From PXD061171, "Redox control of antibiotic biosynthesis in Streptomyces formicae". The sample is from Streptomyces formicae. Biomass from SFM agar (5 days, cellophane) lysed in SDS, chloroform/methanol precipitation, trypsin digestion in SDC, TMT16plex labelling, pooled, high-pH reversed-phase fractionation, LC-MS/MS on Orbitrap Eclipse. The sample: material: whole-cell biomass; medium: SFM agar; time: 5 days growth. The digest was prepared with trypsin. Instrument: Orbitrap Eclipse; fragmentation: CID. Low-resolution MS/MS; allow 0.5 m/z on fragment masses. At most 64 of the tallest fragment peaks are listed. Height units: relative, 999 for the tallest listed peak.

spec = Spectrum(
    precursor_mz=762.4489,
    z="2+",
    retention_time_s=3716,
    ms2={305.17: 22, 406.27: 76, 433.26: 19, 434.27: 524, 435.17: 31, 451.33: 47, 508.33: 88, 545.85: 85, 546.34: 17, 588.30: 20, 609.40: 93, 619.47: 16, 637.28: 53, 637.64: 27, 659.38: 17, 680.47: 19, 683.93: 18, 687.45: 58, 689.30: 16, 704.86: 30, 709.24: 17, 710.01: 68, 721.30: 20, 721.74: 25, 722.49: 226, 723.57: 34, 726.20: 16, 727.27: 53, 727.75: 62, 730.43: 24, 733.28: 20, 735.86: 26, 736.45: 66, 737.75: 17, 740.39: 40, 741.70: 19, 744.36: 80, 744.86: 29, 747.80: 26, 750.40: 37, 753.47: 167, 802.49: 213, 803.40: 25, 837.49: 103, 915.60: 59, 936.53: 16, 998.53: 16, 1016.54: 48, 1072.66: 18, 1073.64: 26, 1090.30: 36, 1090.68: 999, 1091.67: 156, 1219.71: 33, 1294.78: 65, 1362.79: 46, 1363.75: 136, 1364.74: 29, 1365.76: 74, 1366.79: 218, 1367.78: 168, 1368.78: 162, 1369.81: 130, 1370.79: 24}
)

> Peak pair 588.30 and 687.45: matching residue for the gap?
The gap comes to 99.15. The residue that fits is valine (V), residue mass 99.07.

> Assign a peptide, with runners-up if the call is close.
[TMTpro]-EPGVDLTGK[TMTpro] [0.99]

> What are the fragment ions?
406.27 a1, 434.27 b1, 435.17 b1+i, 451.33 y1, 508.33 y2, 545.85 y8(2+), 588.30 b3, 609.40 y3, 687.45 b4, 722.49 y4, 723.57 y4+i, 753.47 precursor-18(2+), 802.49 b5, 803.40 b5+i, 837.49 y5, 915.60 b6, 998.53 b7-18, 1016.54 b7, 1072.66 y8-18, 1090.68 y8, 1091.67 y8+i

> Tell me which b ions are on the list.
b1, b3, b4, b5, b6 and b7.

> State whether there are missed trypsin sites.
There are none.

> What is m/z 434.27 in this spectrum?
For m/z 434.27, the assignment is b1: the first residue (E), charge 1+.

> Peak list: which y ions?
y1, y2, y3, y4, y5 and y8.